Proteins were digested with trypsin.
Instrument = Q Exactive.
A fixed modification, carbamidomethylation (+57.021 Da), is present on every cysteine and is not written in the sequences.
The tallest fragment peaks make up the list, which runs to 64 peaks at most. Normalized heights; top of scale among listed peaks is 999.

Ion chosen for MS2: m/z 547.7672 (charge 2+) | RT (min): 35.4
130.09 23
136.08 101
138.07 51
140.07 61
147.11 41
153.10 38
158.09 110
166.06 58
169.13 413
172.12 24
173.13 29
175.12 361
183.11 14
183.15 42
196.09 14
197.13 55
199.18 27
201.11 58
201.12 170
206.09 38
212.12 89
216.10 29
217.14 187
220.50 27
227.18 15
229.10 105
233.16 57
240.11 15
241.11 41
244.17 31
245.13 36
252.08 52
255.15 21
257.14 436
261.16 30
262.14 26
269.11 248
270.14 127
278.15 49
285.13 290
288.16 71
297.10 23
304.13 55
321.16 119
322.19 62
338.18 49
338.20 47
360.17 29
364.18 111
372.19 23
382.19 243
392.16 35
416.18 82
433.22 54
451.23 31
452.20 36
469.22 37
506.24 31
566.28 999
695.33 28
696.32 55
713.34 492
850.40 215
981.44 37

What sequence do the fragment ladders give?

For the precursor at m/z 547.7672 in charge state 2+, the neutral mass is 1093.520 Da.

y ions in order from the C-terminus, measured from water plus a proton (19.018):
y1 175.12: +156.10 = R
y2 338.18: +163.06 = Y
y3 469.22: +131.04 = M
y4 566.28: +97.06 = P
y5 713.34: +147.06 = F
y6 850.40: +137.06 = H
y7 981.44: +131.04 = M
Taking the last y ion from MH+ leaves 113.09 = L/I

b ions read from the N-terminal end; the starting point is a proton (1.007):
b2 245.13: +244.12 = possibly F + P, or L/I + M
b3 382.19: +137.06 = H

The peptide in the match is IMHFPMYR, at 1093.520 Da by calculation. The steps do not tell L from I, so the letters chosen there are not shown by the ladders.

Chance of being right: 99%
Ions assigned:
136.08 → imm Y
158.09 → y1-NH3
175.12 → y1
201.11 → internal-PM-CO
217.14 → a2
229.10 → internal-PM
241.11 → internal-MH-CO
245.13 → b2
257.14 → internal-HF-CO
269.11 → internal-MH
285.13 → internal-HF
321.16 → y2-NH3
338.18 → y2
364.18 → b3-H2O
382.19 → b3
392.16 → internal-PMY
416.18 → internal-MHF
452.20 → y3-NH3
469.22 → y3
566.28 → y4
696.32 → y5-NH3
713.34 → y5
850.40 → y6
981.44 → y7